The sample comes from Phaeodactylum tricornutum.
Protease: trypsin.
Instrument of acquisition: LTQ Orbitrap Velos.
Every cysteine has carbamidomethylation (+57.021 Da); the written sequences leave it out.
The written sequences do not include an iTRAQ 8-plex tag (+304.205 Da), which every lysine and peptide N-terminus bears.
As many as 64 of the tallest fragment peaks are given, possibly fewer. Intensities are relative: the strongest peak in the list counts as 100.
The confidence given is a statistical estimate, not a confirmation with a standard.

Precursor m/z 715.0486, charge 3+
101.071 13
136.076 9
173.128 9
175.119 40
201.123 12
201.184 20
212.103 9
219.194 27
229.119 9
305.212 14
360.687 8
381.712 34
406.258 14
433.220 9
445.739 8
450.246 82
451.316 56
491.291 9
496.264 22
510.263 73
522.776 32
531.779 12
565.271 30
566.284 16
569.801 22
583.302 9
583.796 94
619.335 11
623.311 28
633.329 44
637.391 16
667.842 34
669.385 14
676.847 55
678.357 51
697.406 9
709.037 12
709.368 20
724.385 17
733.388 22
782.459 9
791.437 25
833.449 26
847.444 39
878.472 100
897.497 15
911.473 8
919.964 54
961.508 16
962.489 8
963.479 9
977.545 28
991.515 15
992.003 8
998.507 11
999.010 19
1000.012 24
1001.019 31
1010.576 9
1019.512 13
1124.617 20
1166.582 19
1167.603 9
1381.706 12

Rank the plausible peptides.
1. WRDQEFVSIIDQFR - 99%

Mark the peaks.
175.119	y1
450.246	y3
565.271	y4
678.357	y5
791.437	y6
878.472	y7
977.545	y8
1124.617	y9
1381.706	y11
491.291	b1
381.712	b3++
445.739	b4++
1019.512	b5
510.263	b5++
1166.582	b6
583.796	b6++
633.329	b7++
676.847	b8++
733.388	b9++
847.444	b11++
911.473	b12++
433.220	y3-NH3
667.842	b8-H2O++
724.385	b9-H2O++
709.037	prec-H2O+++
709.368	prec-NH3+++
173.128	internal SI-CO
201.123	internal SI
229.119	internal ID
101.071	imm(Q)
305.212	cleaved tag

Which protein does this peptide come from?
Uncharacterized protein (PTTT1_LOCUS6283, A0A8J9X0Y9), residues 72 to 85.